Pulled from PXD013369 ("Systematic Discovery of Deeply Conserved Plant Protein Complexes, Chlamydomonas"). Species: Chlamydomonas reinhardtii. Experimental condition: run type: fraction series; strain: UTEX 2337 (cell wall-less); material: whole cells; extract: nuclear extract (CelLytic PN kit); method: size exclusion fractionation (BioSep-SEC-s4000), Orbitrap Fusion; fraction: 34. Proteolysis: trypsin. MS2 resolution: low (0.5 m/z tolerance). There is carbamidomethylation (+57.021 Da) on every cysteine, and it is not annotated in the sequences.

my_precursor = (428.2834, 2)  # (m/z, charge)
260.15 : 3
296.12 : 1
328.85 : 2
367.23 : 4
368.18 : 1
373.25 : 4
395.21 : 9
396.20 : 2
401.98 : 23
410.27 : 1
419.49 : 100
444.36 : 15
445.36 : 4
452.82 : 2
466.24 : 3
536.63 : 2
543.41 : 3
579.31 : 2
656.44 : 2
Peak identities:
- 419.49: prec-H2O^2
- 444.36: y4
- 395.21: b4-NH3
- 373.25: y3
- 445.36: y4 13C
- 543.41: y5
- 466.24: b5-NH3
- 260.15: y2
- 579.31: b6-NH3
- 396.20: b4-NH3 13C
- 296.12: b3-NH3
Proposed peptide: QALVALLK
Estimated probability: 0.99
Elemental formula: C40H74N10O10
Calculated monoisotopic mass: 854.5589 Da
Explained intensity: 80%
Protein's organism: Chlamydomonas reinhardtii
Order not fixed by the main ion series: Q1-L3, L7-K8